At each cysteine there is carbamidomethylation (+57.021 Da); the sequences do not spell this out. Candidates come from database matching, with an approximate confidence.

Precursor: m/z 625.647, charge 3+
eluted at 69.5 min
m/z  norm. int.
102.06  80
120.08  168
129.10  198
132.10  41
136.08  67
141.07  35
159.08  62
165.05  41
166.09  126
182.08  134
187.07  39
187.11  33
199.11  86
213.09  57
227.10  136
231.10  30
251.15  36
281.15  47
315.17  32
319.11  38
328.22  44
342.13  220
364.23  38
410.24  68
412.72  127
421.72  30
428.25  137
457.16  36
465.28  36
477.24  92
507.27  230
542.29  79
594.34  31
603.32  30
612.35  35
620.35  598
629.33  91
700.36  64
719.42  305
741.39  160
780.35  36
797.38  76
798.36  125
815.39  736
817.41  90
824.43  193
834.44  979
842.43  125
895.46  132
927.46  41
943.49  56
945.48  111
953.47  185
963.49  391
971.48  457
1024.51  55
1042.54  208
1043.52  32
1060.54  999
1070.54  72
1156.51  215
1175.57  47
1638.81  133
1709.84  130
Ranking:
- GEKLNGTDPEDVIRNAF - very strong
Intensity explained: 68%
Backbone bonds with an ion: 13 of 16
Fragment matches:
| m/z | ion |
|---|---|
| 166.09 | y1+ |
| 507.27 | y4+ |
| 620.35 | y5+ |
| 719.42 | y6+ |
| 834.44 | y7+ |
| 963.49 | y8+ |
| 1060.54 | y9+ |
| 1175.57 | y10+ |
| 187.07 | b2+ |
| 315.17 | b3+ |
| 428.25 | b4+ |
| 542.29 | b5+ |
| 700.36 | b7+ |
| 815.39 | b8+ |
| 1156.51 | b11+ |
| 1638.81 | b15+ |
| 1709.84 | b16+ |
| 603.32 | y5-NH3+ |
| 945.48 | y8-H2O+ |
| 1043.52 | y9-NH3+ |
| 410.24 | b4-H2O+ |
| 797.38 | b8-H2O+ |
| 798.36 | b8-NH3+ |
| 159.08 | a2+ |
| 199.11 | int. PE-CO |
| 213.09 | int. DP |
| 227.10 | int. PE |
| 342.13 | int. DPE |
| 457.16 | int. DPED |
| 102.06 | Imm-E |
| 120.08 | Imm-F |
Probably mixed in: HLITFETEVY, charge 2, m/z 626.32; its peaks: y1+ 182.08, b2+ 251.15, y2+ 281.15, b3+ 364.23, b4+ 465.28, b5+ 612.35, b6+ 741.39, b7+ 842.43, b8+ 971.48, b9+ 1070.54

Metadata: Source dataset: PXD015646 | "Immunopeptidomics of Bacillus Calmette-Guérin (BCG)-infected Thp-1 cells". Sample details: organism: Homo sapiens infected with Mycobacterium bovis BCG; strain: THP-1; material: macrophage-like cells (PMA-differentiated); treatment: infection with BCG-GFP; extract: HLA class I-bound peptides (W6/32 immunoprecipitation); fraction: pooled odd HPLC fractions. No protease was used to prepare these peptides. Instrument: Orbitrap Fusion Lumos.